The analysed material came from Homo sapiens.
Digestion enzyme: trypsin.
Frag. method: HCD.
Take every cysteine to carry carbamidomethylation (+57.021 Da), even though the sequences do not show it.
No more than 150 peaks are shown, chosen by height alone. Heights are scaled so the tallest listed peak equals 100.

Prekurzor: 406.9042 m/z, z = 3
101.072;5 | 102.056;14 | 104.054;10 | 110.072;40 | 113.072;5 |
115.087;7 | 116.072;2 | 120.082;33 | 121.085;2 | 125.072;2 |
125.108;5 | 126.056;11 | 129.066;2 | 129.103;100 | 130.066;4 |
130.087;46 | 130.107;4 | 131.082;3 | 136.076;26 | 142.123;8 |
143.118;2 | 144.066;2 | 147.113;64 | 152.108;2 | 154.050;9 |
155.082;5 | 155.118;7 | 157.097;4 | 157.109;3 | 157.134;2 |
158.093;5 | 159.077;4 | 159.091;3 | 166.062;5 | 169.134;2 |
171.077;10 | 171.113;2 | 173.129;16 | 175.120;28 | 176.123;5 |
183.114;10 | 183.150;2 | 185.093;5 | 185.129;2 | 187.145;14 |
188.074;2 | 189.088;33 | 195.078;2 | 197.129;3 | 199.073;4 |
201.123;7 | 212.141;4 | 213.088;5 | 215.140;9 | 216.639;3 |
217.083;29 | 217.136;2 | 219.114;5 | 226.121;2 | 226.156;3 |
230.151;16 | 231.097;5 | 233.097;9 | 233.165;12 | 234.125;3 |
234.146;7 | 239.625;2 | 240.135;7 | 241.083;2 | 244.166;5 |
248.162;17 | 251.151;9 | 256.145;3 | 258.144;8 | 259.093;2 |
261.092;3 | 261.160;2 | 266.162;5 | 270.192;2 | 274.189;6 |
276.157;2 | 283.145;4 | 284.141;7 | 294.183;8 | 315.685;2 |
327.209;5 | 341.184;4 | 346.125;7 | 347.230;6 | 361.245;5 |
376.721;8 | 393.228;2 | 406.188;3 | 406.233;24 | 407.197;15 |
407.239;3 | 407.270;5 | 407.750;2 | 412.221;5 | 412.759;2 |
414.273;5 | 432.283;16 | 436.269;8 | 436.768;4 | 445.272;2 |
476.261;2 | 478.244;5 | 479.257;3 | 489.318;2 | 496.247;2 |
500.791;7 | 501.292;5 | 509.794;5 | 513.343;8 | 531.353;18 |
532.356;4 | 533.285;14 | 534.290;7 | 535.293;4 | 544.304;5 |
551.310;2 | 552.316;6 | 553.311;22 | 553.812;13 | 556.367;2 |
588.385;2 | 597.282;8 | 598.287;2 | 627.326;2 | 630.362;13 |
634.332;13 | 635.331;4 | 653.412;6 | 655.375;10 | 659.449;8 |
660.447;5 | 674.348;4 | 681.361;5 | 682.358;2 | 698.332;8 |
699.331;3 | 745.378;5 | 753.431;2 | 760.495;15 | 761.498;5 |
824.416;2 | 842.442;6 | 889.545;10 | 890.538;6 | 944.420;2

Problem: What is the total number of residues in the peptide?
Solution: It contains 11 residues.

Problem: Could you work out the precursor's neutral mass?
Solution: 1217.691 Da, obtained as 3 × (m/z − 1.00728).

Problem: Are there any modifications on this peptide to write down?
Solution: No, none to report.

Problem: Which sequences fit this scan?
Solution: LSEETKVALTK
Probability correct: 99%

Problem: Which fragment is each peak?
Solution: 147.113 [y1] | 248.162 [y2] | 361.245 [y3] | 432.283 [y4] | 531.353 [y5] | 659.449 [y6] | 760.495 [y7] | 889.545 [y8] | 445.272 [y8++] | 509.794 [y9++] | 553.311 [y10++] | 201.123 [b2] | 129.103 [y1-H2O] | 130.087 [y1-NH3] | 230.151 [y2-H2O] | 116.072 [y2-NH3++] | 414.273 [y4-H2O] | 513.343 [y5-H2O] | 436.269 [y8-H2O++] | 500.791 [y9-H2O++] | 544.304 [y10-H2O++] | 183.114 [b2-H2O] | 173.129 [a2] | 346.125 [SEE internal] | 102.056 [immonium E] | 130.107 [y1-H2O isotope] | 436.768 [y8-H2O++ isotope] | 501.292 [y9-H2O++ isotope] | 532.356 [y5 isotope] | 553.812 [y10++ isotope] | 660.447 [y6 isotope] | 761.498 [y7 isotope]

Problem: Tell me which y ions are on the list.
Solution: y1, y2, y3, y4, y5, y6, y7, y8, y9 and y10.

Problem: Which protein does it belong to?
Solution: E3 UFM1-protein ligase 1 (UFL1, O94874), residues 615 to 625.